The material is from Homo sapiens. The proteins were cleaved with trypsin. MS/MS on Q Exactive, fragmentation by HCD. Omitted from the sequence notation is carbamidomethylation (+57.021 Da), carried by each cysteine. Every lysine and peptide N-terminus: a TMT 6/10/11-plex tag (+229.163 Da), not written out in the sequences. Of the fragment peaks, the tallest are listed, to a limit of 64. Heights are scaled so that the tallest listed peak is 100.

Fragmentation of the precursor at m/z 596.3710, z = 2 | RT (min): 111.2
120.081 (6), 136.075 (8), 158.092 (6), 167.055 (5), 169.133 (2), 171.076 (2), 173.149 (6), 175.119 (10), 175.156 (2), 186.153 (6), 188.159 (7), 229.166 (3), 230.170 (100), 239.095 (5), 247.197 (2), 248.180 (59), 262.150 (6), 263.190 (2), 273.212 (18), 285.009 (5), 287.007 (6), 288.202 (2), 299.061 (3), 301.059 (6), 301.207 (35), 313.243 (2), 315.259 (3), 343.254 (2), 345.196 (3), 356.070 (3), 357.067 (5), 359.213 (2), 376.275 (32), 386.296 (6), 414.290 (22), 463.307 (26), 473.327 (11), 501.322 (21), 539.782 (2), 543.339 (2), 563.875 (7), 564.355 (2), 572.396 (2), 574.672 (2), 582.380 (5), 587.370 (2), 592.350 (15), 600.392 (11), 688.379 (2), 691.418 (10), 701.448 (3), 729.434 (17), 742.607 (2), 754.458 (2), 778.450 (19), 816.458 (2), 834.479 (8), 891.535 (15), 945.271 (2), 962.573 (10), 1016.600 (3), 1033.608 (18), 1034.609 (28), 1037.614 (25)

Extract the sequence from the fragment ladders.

The precursor is at m/z 596.3710, its charge is 2+, and its neutral mass is 1190.727 Da.

The y series is read from the C-terminus and starts from water plus a proton (19.018):
y1 376.275: +357.257 = K(+229.16)
y2 463.307: +87.032 = S
y3 592.350: +129.043 = E
y4 691.418: +99.068 = V
y5 778.450: +87.032 = S
y6 891.535: +113.085 = L/I
MH+ minus the last y ion: 300.20 = A with the terminal +229.16

The b-ion series, read from the N-terminus, with a start of 1.007 (one proton):
b1 301.207: +300.200 = A with the terminal +229.16
b2 414.290: +113.083 = L/I
b3 501.322: +87.032 = S
b4 600.392: +99.070 = V
b5 729.434: +129.042 = E
b6 816.458: +87.024 = S
Delta mass, final b ion to full peptide (MH+ minus water): 357.27 = K(+229.16)

ALSVESK matches; calculated mass 1190.728 Da. The ladders do not distinguish L from I.

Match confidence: high
Assigned peaks: intact tag at 230.170, a1 at 273.212, b1 at 301.207, y1 at 376.275, a2 at 386.296, b2 at 414.290, y2 at 463.307, a3 at 473.327, b3 at 501.322, a4 at 572.396, b4-H2O at 582.380, prec-H2O²⁺ at 587.370, y3 at 592.350, b4 at 600.392, y4 at 691.418, b5 at 729.434, y5 at 778.450, b6 at 816.458, y6 at 891.535